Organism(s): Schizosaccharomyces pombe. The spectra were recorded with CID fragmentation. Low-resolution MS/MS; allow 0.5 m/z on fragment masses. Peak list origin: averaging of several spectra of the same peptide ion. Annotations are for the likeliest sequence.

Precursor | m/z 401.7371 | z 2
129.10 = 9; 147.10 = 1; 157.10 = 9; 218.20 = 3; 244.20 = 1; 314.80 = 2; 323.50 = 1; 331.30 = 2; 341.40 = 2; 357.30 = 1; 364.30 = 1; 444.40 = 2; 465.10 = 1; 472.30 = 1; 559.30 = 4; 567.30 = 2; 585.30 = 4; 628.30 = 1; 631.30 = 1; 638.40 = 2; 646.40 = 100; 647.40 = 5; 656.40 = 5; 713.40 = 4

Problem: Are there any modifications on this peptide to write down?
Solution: No modifications to list.

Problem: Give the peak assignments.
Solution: 129.10 (a2 or y1-H2O), 147.10 (y1), 157.10 (b2), 218.20 (y2), 331.30 (y3), 472.30 (b5), 559.30 (y5), 585.30 (b6), 646.40 (y6), 647.40 (y6+i), 656.40 (b7)

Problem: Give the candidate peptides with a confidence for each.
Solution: GVSDLLAK (0.99)

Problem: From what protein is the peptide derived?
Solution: Putative proline--tRNA ligase C19C7.06 (prs1, O60155), residues 596 to 603.

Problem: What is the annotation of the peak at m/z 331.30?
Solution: m/z 331.30 corresponds to y3, i.e. the last 3 residues (LAK), charge 1+.